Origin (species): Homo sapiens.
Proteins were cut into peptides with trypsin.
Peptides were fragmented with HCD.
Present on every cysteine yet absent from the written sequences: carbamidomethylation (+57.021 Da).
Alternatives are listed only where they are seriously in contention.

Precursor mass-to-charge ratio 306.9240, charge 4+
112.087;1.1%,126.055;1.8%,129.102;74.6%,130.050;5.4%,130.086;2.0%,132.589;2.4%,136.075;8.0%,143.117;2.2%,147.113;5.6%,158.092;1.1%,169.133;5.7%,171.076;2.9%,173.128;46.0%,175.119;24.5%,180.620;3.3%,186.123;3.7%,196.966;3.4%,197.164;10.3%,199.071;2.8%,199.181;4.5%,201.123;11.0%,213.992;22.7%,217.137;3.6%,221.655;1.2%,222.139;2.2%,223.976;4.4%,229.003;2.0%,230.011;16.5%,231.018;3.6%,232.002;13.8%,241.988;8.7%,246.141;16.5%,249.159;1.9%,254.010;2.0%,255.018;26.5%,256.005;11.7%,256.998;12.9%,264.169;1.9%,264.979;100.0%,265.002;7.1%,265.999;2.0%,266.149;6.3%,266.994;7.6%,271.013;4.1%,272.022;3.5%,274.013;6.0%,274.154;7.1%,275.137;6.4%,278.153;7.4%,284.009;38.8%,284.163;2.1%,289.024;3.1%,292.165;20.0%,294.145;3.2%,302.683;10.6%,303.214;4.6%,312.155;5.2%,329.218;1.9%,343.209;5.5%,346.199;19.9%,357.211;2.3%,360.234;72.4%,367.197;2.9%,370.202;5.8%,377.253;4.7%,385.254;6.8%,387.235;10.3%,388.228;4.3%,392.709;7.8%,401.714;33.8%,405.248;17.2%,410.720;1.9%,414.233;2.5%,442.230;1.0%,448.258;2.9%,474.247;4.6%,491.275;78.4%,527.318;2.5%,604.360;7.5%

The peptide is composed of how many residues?
Length: 10 residues.

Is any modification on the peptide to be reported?
No modification to report.

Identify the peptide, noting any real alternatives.
- KYLESLMGKR	near certain, 99%

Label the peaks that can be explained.
175.119 -> y1 +R | 303.214 -> y2 +K | 360.234 -> y3 +G | 180.620 -> y3^2 | 491.275 -> y4 +M | 246.141 -> y4^2 | 604.360 -> y5 +L | 302.683 -> y5^2 | 346.199 -> y6^2 +S | 410.720 -> y7^2 +E | 292.165 -> b2 +KY | 405.248 -> b3 +L | 158.092 -> y1-NH3 | 343.209 -> y3-NH3 | 474.247 -> y4-NH3 | 401.714 -> y7-H2O^2 | 275.137 -> b2-NH3 | 387.235 -> b3-H2O | 264.169 -> a2 | 377.253 -> a3 | 112.087 -> imm. R-NH3 | 136.075 -> imm. Y